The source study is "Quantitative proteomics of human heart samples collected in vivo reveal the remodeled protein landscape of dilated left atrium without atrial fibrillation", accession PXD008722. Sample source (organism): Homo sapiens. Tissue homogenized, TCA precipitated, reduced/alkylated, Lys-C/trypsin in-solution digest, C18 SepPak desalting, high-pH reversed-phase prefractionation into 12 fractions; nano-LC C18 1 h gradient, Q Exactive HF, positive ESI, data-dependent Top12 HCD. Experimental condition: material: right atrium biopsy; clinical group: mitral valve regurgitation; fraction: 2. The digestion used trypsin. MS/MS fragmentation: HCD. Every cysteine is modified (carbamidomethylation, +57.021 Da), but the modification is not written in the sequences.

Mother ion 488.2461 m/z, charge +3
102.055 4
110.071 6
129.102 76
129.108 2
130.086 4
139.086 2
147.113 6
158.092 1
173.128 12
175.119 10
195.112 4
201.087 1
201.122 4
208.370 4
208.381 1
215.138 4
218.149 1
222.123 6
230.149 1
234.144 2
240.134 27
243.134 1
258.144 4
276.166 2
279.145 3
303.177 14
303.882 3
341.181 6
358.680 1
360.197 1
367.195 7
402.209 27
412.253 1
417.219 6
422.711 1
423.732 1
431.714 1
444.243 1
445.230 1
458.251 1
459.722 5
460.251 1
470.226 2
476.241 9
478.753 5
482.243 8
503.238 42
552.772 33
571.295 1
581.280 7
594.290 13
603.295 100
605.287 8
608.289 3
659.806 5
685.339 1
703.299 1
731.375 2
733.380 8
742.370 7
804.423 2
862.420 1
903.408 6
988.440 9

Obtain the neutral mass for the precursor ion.
Neutral mass: 1461.716 Da; formula: (m/z − 1.00728) × 3.

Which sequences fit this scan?
EKTVSDTNREQR - 0.99

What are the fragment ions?
603.295 → y(10)^2
503.238 → y(8)^2
552.772 → y(9)^2
240.134 → b(2)-H2O
402.209 → y(6)^2
303.177 → y(2)
594.290 → y(10)-H2O^2
173.128 → internal TV-CO
175.119 → y(1)
988.440 → y(8)-NH3
482.243 → prec-H2O^3
341.181 → b(3)-H2O
459.722 → y(7)^2
201.122 → internal TV
258.144 → b(2)
102.055 → a(1)
685.339 → y(5)-NH3
158.092 → y(1)-NH3
445.230 → y(11)^3
571.295 → y(4)-NH3
230.149 → a(2)